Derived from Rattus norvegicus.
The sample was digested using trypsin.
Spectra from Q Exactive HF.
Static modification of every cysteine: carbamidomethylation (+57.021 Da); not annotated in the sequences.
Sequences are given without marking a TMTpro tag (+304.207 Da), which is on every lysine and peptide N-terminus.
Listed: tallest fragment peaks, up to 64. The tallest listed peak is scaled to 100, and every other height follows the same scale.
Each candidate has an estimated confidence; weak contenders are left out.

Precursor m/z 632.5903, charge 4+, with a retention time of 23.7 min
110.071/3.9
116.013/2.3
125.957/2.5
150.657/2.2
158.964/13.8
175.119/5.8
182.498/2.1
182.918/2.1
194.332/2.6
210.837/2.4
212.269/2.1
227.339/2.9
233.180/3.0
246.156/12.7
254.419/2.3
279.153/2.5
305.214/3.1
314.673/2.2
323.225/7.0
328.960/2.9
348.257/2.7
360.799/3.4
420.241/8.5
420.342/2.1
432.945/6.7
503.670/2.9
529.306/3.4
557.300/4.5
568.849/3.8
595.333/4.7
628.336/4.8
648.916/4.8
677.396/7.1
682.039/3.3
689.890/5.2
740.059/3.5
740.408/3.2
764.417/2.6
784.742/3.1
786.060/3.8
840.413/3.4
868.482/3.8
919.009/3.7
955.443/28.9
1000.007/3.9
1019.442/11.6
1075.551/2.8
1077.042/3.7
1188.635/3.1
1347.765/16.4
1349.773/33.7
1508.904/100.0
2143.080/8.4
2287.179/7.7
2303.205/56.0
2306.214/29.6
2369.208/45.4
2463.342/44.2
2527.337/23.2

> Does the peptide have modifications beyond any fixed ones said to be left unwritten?
Yep: oxidation on M4.

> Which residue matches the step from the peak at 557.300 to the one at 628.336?
Gap: 71.036 | Match: alanine (A) | Residue mass: 71.037

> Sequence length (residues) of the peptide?
14 residues in total.

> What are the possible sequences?
DHAM[+15.9949]EDPDKKGEAR 0.99

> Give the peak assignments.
[(175.119, "y1 +R"), (246.156, "y2 +A"), (648.916, "y6++"), (432.945, "y6+++"), (1508.904, "y8 +PD"), (420.241, "b1 +D"), (557.300, "b2 +H"), (279.153, "b2++"), (628.336, "b3 +A"), (314.673, "b3++"), (1019.442, "b6 +M[+15.9949]ED"), (868.482, "y10-NH3++"), (840.413, "b5-CH4SO"), (955.443, "b6-CH4SO"), (529.306, "a2"), (2527.337, "parent"), (110.071, "immonium H"), (305.214, "cleaved tag")]

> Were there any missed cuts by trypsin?
It contains 2, located after K9 and K10.

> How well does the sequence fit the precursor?
We calculate m/z 632.5902, so the error is +0.1 ppm.